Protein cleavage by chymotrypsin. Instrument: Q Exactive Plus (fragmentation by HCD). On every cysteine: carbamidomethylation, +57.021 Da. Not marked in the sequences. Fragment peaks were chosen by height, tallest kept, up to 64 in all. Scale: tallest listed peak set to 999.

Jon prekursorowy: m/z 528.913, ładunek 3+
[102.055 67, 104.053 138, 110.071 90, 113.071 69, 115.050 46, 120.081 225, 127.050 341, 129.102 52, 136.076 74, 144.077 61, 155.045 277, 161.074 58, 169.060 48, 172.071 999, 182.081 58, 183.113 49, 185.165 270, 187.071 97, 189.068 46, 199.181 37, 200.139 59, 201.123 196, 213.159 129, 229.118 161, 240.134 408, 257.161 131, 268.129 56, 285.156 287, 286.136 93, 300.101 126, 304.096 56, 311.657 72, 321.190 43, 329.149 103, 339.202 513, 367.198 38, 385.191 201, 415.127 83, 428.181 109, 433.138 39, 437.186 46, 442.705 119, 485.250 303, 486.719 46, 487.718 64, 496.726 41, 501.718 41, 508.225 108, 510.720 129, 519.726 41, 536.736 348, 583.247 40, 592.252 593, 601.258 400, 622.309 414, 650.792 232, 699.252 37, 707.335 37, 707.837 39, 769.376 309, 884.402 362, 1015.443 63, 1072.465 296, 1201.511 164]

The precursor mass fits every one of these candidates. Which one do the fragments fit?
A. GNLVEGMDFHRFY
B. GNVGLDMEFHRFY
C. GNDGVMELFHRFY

GNLVEGMDFHRFY, labeled A. How many b and y ions match? 19 for A, 9 for B and 9 for C.

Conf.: secure, 99%
Fragment matches:
172.07  b2+
592.25  y9-H2O++
622.31  y4+
601.26  y9++
884.40  y6+
536.74  y8++
769.38  y5+
485.25  y3+
1072.47  y8+
285.16  b3+
155.05  b2-NH3+
185.17  int. LV-CO
650.79  y10++
120.08  F immonium
385.19  y5++
201.12  int. VE-CO
1201.51  y9+
229.12  int. VE
104.05  M immonium
257.16  a3+
213.16  int. LV
442.71  y6++
508.23  y7++
329.15  y2+
187.07  int. EG
110.07  H immonium
136.08  Y immonium
311.66  y4++
102.06  E immonium
1015.44  y7+
144.08  a2+
161.07  int. GM-CO
182.08  y1+
304.10  int. GMD
268.13  b3-NH3+
169.06  int. EG-H2O
189.07  int. GM
433.14  int. EGMD
707.84  y11++ 13C
367.20  b4-NH3+
707.34  y11++